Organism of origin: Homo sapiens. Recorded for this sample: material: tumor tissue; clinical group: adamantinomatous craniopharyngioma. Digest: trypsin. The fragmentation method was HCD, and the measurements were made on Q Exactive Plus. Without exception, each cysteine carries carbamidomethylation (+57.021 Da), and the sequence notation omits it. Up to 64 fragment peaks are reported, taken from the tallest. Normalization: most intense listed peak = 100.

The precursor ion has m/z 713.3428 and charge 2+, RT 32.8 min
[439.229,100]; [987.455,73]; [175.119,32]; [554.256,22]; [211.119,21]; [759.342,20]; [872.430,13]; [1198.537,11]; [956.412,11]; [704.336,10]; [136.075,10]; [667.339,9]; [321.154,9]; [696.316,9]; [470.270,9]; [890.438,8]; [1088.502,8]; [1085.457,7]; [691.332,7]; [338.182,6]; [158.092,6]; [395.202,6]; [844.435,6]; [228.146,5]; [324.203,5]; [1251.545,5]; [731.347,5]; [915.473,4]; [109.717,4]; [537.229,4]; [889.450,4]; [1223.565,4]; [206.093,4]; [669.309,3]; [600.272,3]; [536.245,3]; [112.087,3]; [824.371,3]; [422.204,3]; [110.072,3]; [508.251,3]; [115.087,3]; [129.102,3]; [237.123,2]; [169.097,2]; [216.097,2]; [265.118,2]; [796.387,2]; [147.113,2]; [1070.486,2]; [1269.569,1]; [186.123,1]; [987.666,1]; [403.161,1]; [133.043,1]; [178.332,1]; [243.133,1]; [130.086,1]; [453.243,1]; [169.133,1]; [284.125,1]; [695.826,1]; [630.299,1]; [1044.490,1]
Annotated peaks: 112.09 [immonium R-NH3], 133.04 [immonium C(cam)], 136.08 [immonium Y], 158.09 [y1-NH3], 175.12 [y1], 211.12 [b2-NH3], 228.15 [b2], 237.12 [int(TY-CO)], 243.13 [int(LE)], 265.12 [int(TY)], 321.15 [y2-NH3], 324.20 [b3-NH3], 338.18 [y2], 403.16 [int(LEC)], 422.20 [y3-NH3], 439.23 [y3], 453.24 [b4-NH3], 470.27 [b4], 536.25 [y4-H2O], 537.23 [y4-NH3], 554.26 [y4], 630.30 [b5], 667.34 [y5], 669.31 [y10-NH3++], 704.34 [precursor-H2O++], 731.35 [a6], 759.34 [b6], 796.39 [y6], 844.44 [a7], 872.43 [b7], 956.41 [y7], 987.46 [b8], 1070.49 [b9-H2O], 1085.46 [y8], 1088.50 [b9], 1198.54 [y9]
Call: ARLECEIN(+0.98)TYR, probability 99%
Formula: C59H96N18O21S
Calculated monoisotopic mass: 1424.6718 Da
Precursor mass error: -0.5 ppm
Backbone bonds with an ion: 9 of 10
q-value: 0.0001
Observed mass: 1424.671 Da
Stretches of unproven order: A1-R2